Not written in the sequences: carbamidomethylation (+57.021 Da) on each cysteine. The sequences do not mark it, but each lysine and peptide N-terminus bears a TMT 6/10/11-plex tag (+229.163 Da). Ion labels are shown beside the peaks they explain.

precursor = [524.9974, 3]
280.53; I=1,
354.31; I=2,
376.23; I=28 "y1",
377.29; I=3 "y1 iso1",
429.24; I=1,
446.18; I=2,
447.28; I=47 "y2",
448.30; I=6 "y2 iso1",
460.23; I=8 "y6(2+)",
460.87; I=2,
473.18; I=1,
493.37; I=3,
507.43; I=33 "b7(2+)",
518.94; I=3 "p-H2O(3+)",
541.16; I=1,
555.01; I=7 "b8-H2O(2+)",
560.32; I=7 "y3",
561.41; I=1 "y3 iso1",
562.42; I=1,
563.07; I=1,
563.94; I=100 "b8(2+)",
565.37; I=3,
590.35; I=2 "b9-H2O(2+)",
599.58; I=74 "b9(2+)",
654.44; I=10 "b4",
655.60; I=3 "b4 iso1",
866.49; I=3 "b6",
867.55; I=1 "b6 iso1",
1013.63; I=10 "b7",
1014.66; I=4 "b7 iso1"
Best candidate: PLTLPDFLAK [99%]
PTMs: only the fixed ones; Elemental formula: C70[13C]8H127N13[15N]2O18; Calculated monoisotopic mass: 1571.9693 Da; Error: +0.7 ppm; Matched intensity: 95%; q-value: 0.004; Neutral mass: 1571.970 Da

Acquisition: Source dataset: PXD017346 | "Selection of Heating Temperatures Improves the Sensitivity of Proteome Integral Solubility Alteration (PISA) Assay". Taxon: Homo sapiens. Recorded for this sample: material: cell line lysate. Protease for the digest: trypsin. The measurements used Orbitrap Fusion as the mass spectrometer and CID for fragmentation. MS2 resolution: low (0.5 m/z tolerance).